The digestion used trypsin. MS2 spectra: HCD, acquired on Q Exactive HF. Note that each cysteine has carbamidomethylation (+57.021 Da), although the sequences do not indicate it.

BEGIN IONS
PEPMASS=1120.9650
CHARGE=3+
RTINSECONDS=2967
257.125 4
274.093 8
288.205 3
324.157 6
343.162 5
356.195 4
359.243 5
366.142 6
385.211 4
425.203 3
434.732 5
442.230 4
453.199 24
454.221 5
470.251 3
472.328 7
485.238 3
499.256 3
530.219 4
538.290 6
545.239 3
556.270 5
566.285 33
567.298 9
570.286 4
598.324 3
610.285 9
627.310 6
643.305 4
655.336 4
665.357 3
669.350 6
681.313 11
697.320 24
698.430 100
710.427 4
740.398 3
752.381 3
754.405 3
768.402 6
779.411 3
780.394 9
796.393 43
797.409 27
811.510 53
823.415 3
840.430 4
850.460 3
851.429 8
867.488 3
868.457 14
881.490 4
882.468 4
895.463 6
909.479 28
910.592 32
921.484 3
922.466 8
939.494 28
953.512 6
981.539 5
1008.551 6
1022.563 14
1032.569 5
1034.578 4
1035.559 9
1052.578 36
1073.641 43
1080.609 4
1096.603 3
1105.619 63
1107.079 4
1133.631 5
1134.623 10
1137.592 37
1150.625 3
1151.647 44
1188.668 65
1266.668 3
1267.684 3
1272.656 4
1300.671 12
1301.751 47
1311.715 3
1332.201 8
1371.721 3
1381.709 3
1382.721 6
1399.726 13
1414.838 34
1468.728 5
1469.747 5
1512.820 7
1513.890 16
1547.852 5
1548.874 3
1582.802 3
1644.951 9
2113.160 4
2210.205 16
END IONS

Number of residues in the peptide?
Residues: 31.

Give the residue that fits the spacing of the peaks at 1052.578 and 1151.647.
The distance between the peaks is 99.069, which fits the residue mass of valine (V), 99.068.

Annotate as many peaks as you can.
288.205 = y2 +LR, 359.243 = y3 +A, 472.328 = y4 +L, 698.430 = y6 +PE, 811.510 = y7 +L, 1073.641 = y9 +YV, 1188.668 = y10 +D, 1301.751 = y11 +L, 1414.838 = y12 +L, 1513.890 = y13 +V, 1644.951 = y14 +M, 1008.551 = y17^2+ +EEL, 2113.160 = y18 +P, 2210.205 = y19 +P, 1105.619 = y19^2+, 343.162 = b3 +QDV, 442.230 = b4 +V, 556.270 = b5 +N, 627.310 = b6 +A, 797.409 = b8 +AV, 868.457 = b9 +A, 939.494 = b10 +A, 1052.578 = b11 +L, 1151.647 = b12 +V, 1096.603 = y19-H2O^2+, 425.203 = b4-NH3, 610.285 = b6-NH3, 681.313 = b7-NH3, 779.411 = b8-H2O, 780.394 = b8-NH3, 851.429 = b9-NH3, 921.484 = b10-H2O, 922.466 = b10-NH3, 1034.578 = b11-H2O, 1035.559 = b11-NH3, 1133.631 = b12-H2O, 1134.623 = b12-NH3, 257.125 = internal NAA, 324.157 = internal PPE, 356.195 = internal VNAA, 453.199 = internal PPEE, 566.285 = internal PPEEL

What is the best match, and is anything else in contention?
* QDVVNAAVAALVPPEELMVLLDYVLPELALR: near certain, 99%
Looks chimeric with: VEQQLTPEVLQEWLDELTETLLVVHM[Oxidation]PR, 3+, precursor 1121.26. Ions: 485.238 = b4, 598.324 = b5, 655.336 = y5, 754.405 = y6, 867.488 = y7, 1311.715 = y11